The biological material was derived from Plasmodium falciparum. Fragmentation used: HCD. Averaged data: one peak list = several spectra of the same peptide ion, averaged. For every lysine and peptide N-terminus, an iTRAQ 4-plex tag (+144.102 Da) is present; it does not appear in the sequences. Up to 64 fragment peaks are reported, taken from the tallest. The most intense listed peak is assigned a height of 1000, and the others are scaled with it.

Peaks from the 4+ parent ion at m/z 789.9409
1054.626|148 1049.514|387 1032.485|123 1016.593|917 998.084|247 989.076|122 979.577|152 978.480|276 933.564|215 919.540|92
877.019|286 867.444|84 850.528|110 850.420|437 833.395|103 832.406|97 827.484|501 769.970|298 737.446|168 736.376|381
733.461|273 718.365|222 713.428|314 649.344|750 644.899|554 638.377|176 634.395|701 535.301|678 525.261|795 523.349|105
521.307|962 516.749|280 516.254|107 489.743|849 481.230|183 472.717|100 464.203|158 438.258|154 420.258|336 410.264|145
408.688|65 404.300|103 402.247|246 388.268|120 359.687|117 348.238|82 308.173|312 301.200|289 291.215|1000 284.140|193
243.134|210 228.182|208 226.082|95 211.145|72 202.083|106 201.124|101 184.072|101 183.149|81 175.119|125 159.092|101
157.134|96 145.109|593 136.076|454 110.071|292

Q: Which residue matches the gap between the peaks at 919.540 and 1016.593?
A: The gap comes to 97.053. The residue that fits is proline (P), residue mass 97.053.

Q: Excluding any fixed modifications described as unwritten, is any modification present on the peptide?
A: No, there is none to report.

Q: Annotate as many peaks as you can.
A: 291.215 = y1 +K, 420.258 = y2 +E, 521.307 = y3 +T, 634.395 = y4 +I, 733.461 = y5 +V, 919.540 = y6 +W, 1016.593 = y7 +P, 644.899 = y8²⁺ +K, 713.428 = y9²⁺ +H, 769.970 = y10²⁺ +I, 827.484 = y11²⁺ +D, 877.019 = y12²⁺ +V, 933.564 = y13²⁺ +L, 998.084 = y14²⁺ +E, 1054.626 = y15²⁺ +I, 308.173 = b1 +Y, 535.301 = b3 +LN, 649.344 = b4 +N, 736.376 = b5 +S, 850.420 = b6 +N, 978.480 = b7 +Q, 1049.514 = b8 +A, 402.247 = y2-H2O, 989.076 = y14-H2O²⁺, 718.365 = b5-H2O, 832.406 = b6-H2O, 833.395 = b6-NH3, 1032.485 = b8-NH3, 184.072 = internal-NS-H2O, 202.083 = internal-NS, 243.134 = internal-IE, 284.140 = internal-PW, 410.264 = internal-HK, 523.349 = internal-IHK, 638.377 = internal-DIHK, 110.071 = imm H, 136.076 = imm Y, 159.092 = imm W, 145.109 = cleaved tag

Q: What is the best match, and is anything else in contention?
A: YLNNSNQAIELVDIHKPWVITEK
Confidence in the match: 0.99

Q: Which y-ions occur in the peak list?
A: y1, y2, y3, y4, y5, y6, y7, y8, y9, y10, y11, y12, y13, y14 and y15.